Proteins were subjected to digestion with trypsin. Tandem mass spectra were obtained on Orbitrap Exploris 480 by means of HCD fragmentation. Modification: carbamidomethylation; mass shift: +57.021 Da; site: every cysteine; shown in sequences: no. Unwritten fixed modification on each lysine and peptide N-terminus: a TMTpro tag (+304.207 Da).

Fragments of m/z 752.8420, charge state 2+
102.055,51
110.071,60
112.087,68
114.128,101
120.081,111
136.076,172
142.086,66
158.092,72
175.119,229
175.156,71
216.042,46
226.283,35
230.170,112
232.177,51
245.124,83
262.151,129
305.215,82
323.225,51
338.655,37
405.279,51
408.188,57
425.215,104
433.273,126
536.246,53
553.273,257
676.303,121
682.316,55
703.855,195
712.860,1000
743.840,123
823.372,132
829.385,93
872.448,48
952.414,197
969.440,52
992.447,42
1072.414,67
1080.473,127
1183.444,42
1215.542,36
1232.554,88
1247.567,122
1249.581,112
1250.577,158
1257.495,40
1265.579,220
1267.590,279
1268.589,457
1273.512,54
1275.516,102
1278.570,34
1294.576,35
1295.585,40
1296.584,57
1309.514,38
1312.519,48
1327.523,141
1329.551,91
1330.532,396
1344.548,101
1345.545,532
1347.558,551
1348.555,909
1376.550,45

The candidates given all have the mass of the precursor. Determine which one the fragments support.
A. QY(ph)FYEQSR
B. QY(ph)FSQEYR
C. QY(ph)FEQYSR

Option C: QY(ph)FEQYSR. Count of matched b and y ions: 8 for A, 7 for B and 12 for C.

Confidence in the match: 99%
Marked peaks:
102.06	imm. E
112.09	imm. R-NH3
120.08	imm. F
136.08	imm. Y
158.09	y1-NH3
175.12	y1
216.04	imm. Y(ph)
245.12	y2-NH3
262.15	y2
305.22	whole tag
405.28	a1
408.19	y3-NH3
425.22	y3
433.27	b1
536.25	y4-NH3
553.27	y4
676.30	b2
682.32	y5
703.86	precursor-H3PO4++
743.84	precursor-H2O++
823.37	b3
829.39	y6
952.41	b4
1072.41	y7
1080.47	b5